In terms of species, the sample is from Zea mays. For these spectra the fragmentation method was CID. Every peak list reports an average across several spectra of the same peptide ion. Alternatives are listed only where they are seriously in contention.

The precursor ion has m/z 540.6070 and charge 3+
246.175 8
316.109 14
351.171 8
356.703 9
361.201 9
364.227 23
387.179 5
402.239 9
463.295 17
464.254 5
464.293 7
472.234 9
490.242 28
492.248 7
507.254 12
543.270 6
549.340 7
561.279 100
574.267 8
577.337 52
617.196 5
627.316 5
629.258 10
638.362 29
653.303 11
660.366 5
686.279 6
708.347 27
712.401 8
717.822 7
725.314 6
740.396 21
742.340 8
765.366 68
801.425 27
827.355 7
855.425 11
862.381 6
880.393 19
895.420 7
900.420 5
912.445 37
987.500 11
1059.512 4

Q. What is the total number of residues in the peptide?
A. Residue count: 14.

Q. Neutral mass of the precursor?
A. 1618.799 Da, which is the difference m/z − 1.00728 multiplied by 3.

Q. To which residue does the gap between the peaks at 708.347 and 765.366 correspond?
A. Subtraction gives 57.019, which matches the residue mass of glycine (G) (57.021).

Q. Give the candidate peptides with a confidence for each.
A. IIHVNYDGFAEDVK (99%)

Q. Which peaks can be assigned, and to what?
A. 246.175 (y2), 316.109 (int AED), 351.171 (int HVN), 361.201 (y3), 364.227 (b3), 463.295 (b4), 464.254 (int IHVN), 464.293 (b4 isotope), 472.234 (y4-H2O), 490.242 (y4), 543.270 (y5-H2O), 549.340 (a5), 561.279 (y5), 577.337 (b5), 708.347 (y6), 712.401 (a6), 740.396 (b6), 765.366 (y7), 855.425 (b7), 862.381 (y8-H2O), 880.393 (y8), 895.420 (b8-NH3), 912.445 (b8), 1059.512 (b9)

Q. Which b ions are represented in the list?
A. b3, b4, b5, b6, b7, b8 and b9.